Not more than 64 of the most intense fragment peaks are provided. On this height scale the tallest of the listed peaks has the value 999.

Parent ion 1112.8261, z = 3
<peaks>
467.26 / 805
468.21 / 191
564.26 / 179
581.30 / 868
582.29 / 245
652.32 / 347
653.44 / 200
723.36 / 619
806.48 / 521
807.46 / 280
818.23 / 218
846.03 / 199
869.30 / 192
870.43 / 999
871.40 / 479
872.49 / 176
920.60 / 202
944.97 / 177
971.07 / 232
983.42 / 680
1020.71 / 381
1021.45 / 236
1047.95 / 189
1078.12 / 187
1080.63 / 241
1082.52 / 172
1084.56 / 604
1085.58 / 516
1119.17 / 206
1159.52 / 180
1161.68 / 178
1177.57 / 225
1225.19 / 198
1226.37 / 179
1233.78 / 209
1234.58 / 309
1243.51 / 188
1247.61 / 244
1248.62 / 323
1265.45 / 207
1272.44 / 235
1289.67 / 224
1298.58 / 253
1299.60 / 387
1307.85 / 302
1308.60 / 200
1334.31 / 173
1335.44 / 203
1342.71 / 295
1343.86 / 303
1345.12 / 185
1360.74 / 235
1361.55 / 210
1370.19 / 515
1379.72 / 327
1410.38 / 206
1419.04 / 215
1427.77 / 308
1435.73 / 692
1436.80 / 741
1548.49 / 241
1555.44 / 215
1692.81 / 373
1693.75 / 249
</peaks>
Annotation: 467.26 (y4); 581.30 (y5); 652.32 (y6); 723.36 (y7); 870.43 (y8); 983.42 (y9); 1084.56 (y10); 1247.61 (y11); 1119.17 (y21^2); 1272.44 (b12); 1177.57 (b22^2); 1307.85 (b24^2); 1435.73 (b27^2); 1548.49 (b29^2); 564.26 (y5-NH3); 1082.52 (b10-H2O); 1225.19 (b23-H2O^2); 1298.58 (b24-H2O^2); 468.21 (y4+i); 582.29 (y5+i); 871.40 (y8+i); 1085.58 (y10+i)
Interpretation: DLDGTC(+57.02)SLHTTASTLDDDGNYTIM(+15.99)AANPQGR(+10.01) (prob. 90%)
Modifications: carbamidomethylation on C6, oxidation on M24 and a heavy SILAC label on R31
Molecular formula: C128[13C]6H212N36[15N]4O55S2
Calculated mass: 3335.4546 Da
Error: +0.6 ppm
Matched intensity: 46%
Bond coverage: 11 of 30
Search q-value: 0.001
Protein match: Palladin (PALLD, Q8WX93)
Location: 1053-1083
Species: Homo sapiens
Precursor neutral mass: 3335.456 Da
Stretches of unproven order: D1-T10, T11-A12, S13-N20, P28-Q29, G30-R31

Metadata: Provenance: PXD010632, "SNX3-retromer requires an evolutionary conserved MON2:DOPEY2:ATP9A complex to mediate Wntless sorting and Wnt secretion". Species: Homo sapiens. Experimental condition: strain: RPE-1; material: cell lysate; extract: GFP nanotrap immunoprecipitation; silac channels: GFP (light), GFP-SNX3 (medium), GFP-SNX12 (heavy). Enzyme used for proteolysis: trypsin. Fragmentation: CID; instrument: LTQ Orbitrap Velos. The fragment scans are low resolution (about ±0.5 m/z).